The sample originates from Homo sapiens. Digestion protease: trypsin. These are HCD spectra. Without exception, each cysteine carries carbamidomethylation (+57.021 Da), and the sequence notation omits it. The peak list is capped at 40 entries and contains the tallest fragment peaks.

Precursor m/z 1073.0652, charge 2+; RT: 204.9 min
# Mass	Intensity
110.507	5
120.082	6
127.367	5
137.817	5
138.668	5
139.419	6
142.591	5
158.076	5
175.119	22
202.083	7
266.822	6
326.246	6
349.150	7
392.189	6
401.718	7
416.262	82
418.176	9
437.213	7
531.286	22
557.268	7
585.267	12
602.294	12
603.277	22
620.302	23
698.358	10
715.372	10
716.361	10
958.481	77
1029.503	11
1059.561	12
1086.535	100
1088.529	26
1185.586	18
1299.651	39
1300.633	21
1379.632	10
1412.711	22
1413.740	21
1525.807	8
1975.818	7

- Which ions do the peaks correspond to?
  175.119  y(1) +R
416.262  y(4) +AAV
531.286  y(5) +N[Deamidated]
958.481  y(10)
1029.503  y(11) +A
1086.535  y(12) +G
1185.586  y(13) +V
1299.651  y(14) +N
1412.711  y(15) +L
1525.807  y(16) +I
202.083  b(2) +SN
349.150  b(3) +F
620.302  b(6) +SLA
698.358  y(15)-NH3++
418.176  b(4)-H2O
602.294  b(6)-H2O
603.277  b(6)-NH3
715.372  b(7)-H2O
716.361  b(7)-NH3
120.082  Imm-F

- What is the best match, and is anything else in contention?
    SNFSLAILNVGAPAAGMN[Deamidated]AAVR, 0.99

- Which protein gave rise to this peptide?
  ATP-dependent 6-phosphofructokinase, liver type (PFKL, P17858), residues 398 to 419.